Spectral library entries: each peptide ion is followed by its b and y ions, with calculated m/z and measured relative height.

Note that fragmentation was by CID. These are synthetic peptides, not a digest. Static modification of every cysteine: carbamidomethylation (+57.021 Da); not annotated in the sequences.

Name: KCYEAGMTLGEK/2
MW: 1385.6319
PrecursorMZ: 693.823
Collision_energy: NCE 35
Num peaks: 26
276.155 17 y2+
289.133 20 b2+
333.177 11 y3+
355.152 11 b6++
368.189 2 y7++
446.261 17 y4+
452.196 11 b3+
468.229 5 y9++
471.196 4 b8++
547.309 31 y5+
556.249 9 b10++
581.239 11 b4+
629.776 64 y11++
652.276 14 b5+
678.349 22 y6+
709.297 6 b6+
735.371 39 y7+
806.408 34 y8+
840.338 45 b7+
935.450 31 y9+
941.386 11 b8+
1054.470 95 b9+
1098.514 81 y10+
1111.491 21 b10+
1240.534 68 b11+
1258.544 100 y11+

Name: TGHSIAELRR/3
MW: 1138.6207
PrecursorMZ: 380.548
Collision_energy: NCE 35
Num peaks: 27
148.571 1 b3++
159.076 3 b2+
166.114 1 y2++
175.119 10 y1+
222.656 100 y3++
248.629 1 b5++
284.148 1 b6++
287.177 1 y4++
296.135 9 b3+
331.220 1 y2+
348.669 2 b7++
379.238 1 y6++
383.167 1 b4+
405.211 1 b8++
422.754 91 y7++
444.304 1 y3+
483.262 5 b9++
491.283 38 y8++
496.251 1 b5+
519.794 14 y9++
567.289 1 b6+
573.347 1 y4+
644.384 1 y5+
696.331 10 b7+
757.468 1 y6+
809.415 1 b8+
844.500 1 y7+

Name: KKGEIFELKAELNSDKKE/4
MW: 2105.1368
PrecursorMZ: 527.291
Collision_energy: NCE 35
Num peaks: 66
148.060 1 y1+
186.120 1 b5+++
202.629 9 y3++
202.775 9 y5+++
222.134 2 b4++
235.143 1 b6+++
257.197 5 b2+
260.142 2 y4++
276.155 8 y2+
278.157 3 b7+++
278.484 3 y7+++
278.676 3 b5++
303.658 8 y5++
314.219 1 b3+
321.498 2 y8+++
345.177 1 y9+++
352.211 9 b6++
358.550 1 b9+++
360.680 10 y6++
382.229 4 b10+++
387.875 6 y10+++
404.250 18 y3+
417.222 28 y7++
425.570 100 y11+++
443.261 7 b4+
462.938 13 b12+++
468.584 5 y12+++
473.274 11 b8++
481.743 7 y8++
500.952 4 b13+++
517.607 27 y13+++
519.277 85 y4+
537.321 7 b9++
555.302 28 y14+++
556.345 16 b5+
568.305 2 b15+++
572.840 8 b10++
581.309 33 y10++
598.316 1 y15+++
606.309 33 y5+
611.004 22 b16+++
637.851 59 y11++
693.903 42 b12++
702.372 48 y12++
703.414 19 b6+
720.352 13 y6+
750.925 14 b13++
775.907 42 y13++
794.441 2 b14++
832.449 36 y14++
832.456 36 b7+
833.436 22 y7+
851.954 36 b15++
896.970 2 y15++
916.002 15 b16++
925.481 21 y16++
945.540 11 b8+
962.479 2 y8+
980.049 1 b17++
1033.516 4 y9+
1073.635 1 b9+
1144.672 1 b10+
1161.611 1 y10+
1273.715 1 b11+
1274.695 1 y11+
1403.738 1 y12+

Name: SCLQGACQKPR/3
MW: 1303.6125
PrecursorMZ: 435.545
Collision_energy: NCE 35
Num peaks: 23
136.589 1 y2++
175.119 1 y1+
248.070 13 b2+
264.666 1 y4++
272.172 1 y2+
344.682 1 y5++
361.154 4 b3+
380.200 2 y6++
400.267 2 y3+
408.711 19 y7++
472.740 17 y8++
489.213 2 b4+
517.231 1 b9++
528.325 1 y4+
529.282 100 y9++
546.234 1 b5+
609.298 1 y10++
617.271 1 b6+
688.356 1 y5+
759.393 1 y6+
777.302 1 b7+
816.414 1 y7+
905.360 1 b8+

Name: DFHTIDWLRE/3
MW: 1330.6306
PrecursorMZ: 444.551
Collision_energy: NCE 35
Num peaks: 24
148.060 4 y1+
209.126 4 y3++
251.108 1 b4++
263.103 5 b2+
302.166 51 y4++
304.162 57 y2+
307.650 8 b5++
359.680 30 y5++
365.164 87 b6++
400.162 6 b3+
416.222 3 y6++
417.246 100 y3+
458.203 37 b7++
501.209 17 b4+
514.745 10 b8++
535.275 11 y8++
592.796 18 b9++
603.325 56 y4+
608.809 1 y9++
614.293 22 b5+
718.352 26 y5+
729.320 35 b6+
831.436 1 y6+
915.400 6 b7+

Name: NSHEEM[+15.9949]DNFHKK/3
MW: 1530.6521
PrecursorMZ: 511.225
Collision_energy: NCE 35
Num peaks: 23
147.113 1 y1+
170.074 2 b3++
202.082 1 b2+
275.208 5 y2+
337.193 27 y5++
339.141 5 b3+
372.634 12 b6++
468.184 14 b4+
468.224 14 y7++
532.745 15 y8++
559.335 4 y4+
560.704 10 b9++
597.226 19 b5+
597.266 19 y9++
629.233 9 b10++
665.796 100 y10++
693.281 22 b11++
709.312 19 y11++
744.262 5 b6+
788.405 3 y6+
859.289 9 b7+
973.332 2 b8+
1120.400 3 b9+

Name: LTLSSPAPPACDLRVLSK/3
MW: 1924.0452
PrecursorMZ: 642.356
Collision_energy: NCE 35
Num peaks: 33
215.139 2 b2+
234.145 1 y2+
328.223 1 b3+
347.229 1 y3+
358.245 1 y6++
415.255 2 b4+
446.297 1 y4+
502.287 5 b5+
531.292 1 y9++
599.340 1 b6+
602.398 1 y5+
628.345 6 y11++
663.864 2 y12++
670.377 1 b7+
712.390 100 y13++
715.482 1 y6+
740.385 1 b14++
755.906 16 y14++
767.430 1 b8+
799.422 38 y15++
830.509 1 y7+
846.461 1 b16++
855.964 38 y16++
864.483 1 b9+
889.977 1 b17++
906.488 3 y17++
935.520 1 b10+
990.540 1 y8+
1061.577 1 y9+
1095.550 1 b11+
1158.630 1 y10+
1210.577 1 b12+
1255.683 1 y11+